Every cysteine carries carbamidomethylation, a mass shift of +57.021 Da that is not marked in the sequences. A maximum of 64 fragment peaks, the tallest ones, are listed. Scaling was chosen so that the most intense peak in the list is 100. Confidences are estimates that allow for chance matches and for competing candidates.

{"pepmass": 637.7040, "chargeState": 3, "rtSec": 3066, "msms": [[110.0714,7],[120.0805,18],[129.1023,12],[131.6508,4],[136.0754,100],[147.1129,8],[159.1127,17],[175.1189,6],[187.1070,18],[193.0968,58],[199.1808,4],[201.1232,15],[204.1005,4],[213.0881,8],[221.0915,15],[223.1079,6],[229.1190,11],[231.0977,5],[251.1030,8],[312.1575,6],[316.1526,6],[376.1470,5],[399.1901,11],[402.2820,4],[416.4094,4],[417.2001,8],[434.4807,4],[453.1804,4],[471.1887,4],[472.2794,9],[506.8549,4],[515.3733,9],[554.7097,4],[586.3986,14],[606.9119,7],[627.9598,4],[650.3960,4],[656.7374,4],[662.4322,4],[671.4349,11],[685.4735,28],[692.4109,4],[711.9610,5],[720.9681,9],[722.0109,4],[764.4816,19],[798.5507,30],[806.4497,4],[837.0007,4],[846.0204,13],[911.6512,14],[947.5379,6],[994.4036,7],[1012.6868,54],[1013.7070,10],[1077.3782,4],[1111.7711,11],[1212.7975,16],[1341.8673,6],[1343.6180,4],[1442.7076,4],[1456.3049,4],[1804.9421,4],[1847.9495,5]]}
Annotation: y1 = 175.1189; y3 = 402.2820; y4 = 515.3733; y5 = 586.3986; y6 = 685.4735; y7 = 798.5507; y8 = 911.6512; y9 = 1012.6868; y9++ = 506.8549; y10 = 1111.7711; y11 = 1212.7975; y11++ = 606.9119; y12 = 1341.8673; y12++ = 671.4349; y13++ = 720.9681; y14++ = 764.4816; y15++ = 846.0204; b2 = 221.0915; b4 = 471.1887; y12-H2O++ = 662.4322; y13-H2O++ = 711.9610; y15-H2O++ = 837.0007; b4-H2O = 453.1804; a2 = 193.0968; internal SV-CO = 159.1127; internal SV = 187.1070; internal TV = 201.1232; internal ET-H2O = 213.0881; internal YS-CO = 223.1079; internal VE = 229.1190; internal ET = 231.0977; internal YS = 251.1030; internal SVE = 316.1526; internal SVET = 417.2001; immonium Y = 136.0754
Peptide: GYYSVETVTLLVALKVR 99%
PTMs: none | Calculated monoisotopic mass: 1910.0877 Da | Precursor error: +1.3 ppm | Cleavages seen: 14 of 16 | Neutral mass: 1910.090 Da

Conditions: Sample origin: Homo sapiens. Proteins were proteolysed with trypsin. Fragmentation: HCD.